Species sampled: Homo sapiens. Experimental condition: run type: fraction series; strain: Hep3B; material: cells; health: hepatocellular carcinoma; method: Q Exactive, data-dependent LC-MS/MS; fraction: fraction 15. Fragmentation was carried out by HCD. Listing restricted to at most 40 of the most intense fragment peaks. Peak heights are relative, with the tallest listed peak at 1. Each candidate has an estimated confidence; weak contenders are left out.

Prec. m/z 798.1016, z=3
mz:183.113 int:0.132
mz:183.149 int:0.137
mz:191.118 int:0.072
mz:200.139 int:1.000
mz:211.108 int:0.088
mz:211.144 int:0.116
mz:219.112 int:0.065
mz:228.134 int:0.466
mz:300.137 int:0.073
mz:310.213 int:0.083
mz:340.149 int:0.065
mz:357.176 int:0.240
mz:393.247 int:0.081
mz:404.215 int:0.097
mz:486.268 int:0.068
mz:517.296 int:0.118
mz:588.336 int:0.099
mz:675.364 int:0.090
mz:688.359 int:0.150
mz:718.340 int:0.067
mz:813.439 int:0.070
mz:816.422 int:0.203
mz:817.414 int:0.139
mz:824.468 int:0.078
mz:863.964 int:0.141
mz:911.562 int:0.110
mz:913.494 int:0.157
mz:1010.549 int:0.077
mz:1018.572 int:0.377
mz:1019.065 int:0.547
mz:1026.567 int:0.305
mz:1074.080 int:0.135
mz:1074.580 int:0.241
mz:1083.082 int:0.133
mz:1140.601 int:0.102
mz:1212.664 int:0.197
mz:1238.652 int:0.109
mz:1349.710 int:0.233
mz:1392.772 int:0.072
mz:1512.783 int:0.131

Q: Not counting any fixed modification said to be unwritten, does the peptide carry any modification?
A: No, none.

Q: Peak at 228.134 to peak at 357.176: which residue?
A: Gap: 129.042 | Match: glutamate (E) | Residue mass: 129.043

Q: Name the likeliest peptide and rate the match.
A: NIEPIVTLYHWDLPLALQEK
Est. probability: 0.99

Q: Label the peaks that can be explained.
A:
200.139 → a2
228.134 → b2
1018.572 → y17^2
1074.580 → y18-NH3^2
357.176 → b3
1349.710 → y11
1212.664 → y10
913.494 → y15^2
863.964 → y14^2
183.149 → int(PI-CO)
1074.080 → y18-H2O^2
1083.082 → y18^2
1512.783 → y12
517.296 → y4
211.144 → int(PI)
911.562 → y8
588.336 → y5
404.215 → y3
675.364 → y11^2
211.108 → b2-NH3
310.213 → int(PIV)
813.439 → y13^2
340.149 → b3-NH3

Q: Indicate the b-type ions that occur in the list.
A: b2 and b3.

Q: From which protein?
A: Beta-klotho (KLB, Q86Z14), residues 186 to 205.

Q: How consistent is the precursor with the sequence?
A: The calculated m/z comes out at 798.1019, for an error of -0.4 ppm.

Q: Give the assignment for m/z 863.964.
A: You are looking at y14^2 at m/z 863.964, which corresponds to the last 14 residues (TLYHWDLPLALQEK), charge 2+.